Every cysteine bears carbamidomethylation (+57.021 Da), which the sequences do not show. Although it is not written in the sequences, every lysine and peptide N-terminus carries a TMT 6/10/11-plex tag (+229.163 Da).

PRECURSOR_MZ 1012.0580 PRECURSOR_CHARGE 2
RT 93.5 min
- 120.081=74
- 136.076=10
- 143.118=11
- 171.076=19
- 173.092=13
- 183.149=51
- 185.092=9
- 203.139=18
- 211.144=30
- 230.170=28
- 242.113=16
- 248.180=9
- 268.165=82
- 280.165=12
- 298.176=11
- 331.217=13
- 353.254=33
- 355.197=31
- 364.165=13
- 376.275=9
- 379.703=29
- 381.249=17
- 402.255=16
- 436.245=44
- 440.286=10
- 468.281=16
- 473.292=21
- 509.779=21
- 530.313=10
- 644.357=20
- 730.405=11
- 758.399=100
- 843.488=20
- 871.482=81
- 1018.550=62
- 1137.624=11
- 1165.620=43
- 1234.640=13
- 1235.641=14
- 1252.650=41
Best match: TAAGNNIFFSPLGISTAL
Estimated probability: 99%
Formula: C90[13C]4H148N21[15N]O27
Calculated monoisotopic mass: 2022.0989 Da
Bond coverage: 11 of 17
Cleavage: one end was not made by the enzyme
Order taken from the database: P11-T16, A17-L18
Peak assignments: 120.081 is F immonium; 173.092 is internal TA; 183.149 is internal PL-28; 185.092 is internal SP; 203.139 is y2; 211.144 is internal PL; 230.170 is intact tag; 268.165 is internal PLG; 280.165 is internal SPL-18; 298.176 is internal SPL; 331.217 is b1; 355.197 is internal SPLG; 381.249 is internal PLGI; 402.255 is b2; 468.281 is internal PLGIS; 473.292 is b3; 530.313 is b4; 644.357 is b5; 730.405 is a6; 758.399 is b6; 843.488 is a7; 871.482 is b7; 1018.550 is b8; 1137.624 is a9; 1165.620 is b9; 1234.640 is b10-18; 1235.641 is b10-18+i; 1252.650 is b10

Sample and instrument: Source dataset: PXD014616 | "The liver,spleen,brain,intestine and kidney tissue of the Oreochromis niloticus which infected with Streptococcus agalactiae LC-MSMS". The sample was sourced from Oreochromis niloticus niloticus. Conditions of this sample: fraction: 10. The digestion used trypsin. The fragmentation method was HCD, and the measurements were made on Q Exactive.